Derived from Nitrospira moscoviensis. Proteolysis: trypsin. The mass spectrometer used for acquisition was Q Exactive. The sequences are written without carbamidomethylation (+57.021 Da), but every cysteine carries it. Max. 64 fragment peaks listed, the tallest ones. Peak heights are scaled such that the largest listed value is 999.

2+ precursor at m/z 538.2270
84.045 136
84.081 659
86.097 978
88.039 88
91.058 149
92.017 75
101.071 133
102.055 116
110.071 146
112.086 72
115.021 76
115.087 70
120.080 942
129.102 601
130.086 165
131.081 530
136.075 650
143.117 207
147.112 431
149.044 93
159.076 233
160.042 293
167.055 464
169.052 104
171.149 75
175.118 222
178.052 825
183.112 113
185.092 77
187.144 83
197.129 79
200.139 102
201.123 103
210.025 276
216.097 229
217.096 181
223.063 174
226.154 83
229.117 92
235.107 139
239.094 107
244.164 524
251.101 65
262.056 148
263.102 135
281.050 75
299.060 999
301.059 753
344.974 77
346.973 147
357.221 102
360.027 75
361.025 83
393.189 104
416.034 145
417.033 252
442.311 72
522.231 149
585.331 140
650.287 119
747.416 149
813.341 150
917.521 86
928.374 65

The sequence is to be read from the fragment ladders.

The neutral mass is 1074.439 Da for the 2+ precursor at m/z 538.2270.

We read the y series from the C-terminus, starting from water plus a proton (19.018):
y1 175.118: +156.100 = R
y3 393.189: +218.071 = a gap that could be A + M(+15.99), or M + S
y4 522.231: +129.042 = E
y5 650.287: +128.056 = Q
y6 813.341: +163.054 = Y
y7 928.374: +115.033 = D
Subtracting the last y ion from MH+: 147.07 = F

So far the sequence reads FDYQE[218.071]R, with masses in place of the unread parts.

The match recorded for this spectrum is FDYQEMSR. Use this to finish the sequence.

The gap of 218.071 is MS, calculated 218.073.
Total: 1074.444 Da calculated, 1074.439 Da from the precursor.

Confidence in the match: high, 99%
Peak labels: 175.118: y1; 393.189: y3; 522.231: y4; 650.287: y5; 813.341: y6; 928.374: y7; 263.102: b2; 235.107: a2; 84.045: imm. E-18; 88.039: imm. D; 101.071: imm. Q; 102.055: imm. E; 112.086: imm. R-17; 120.080: imm. F; 136.075: imm. Y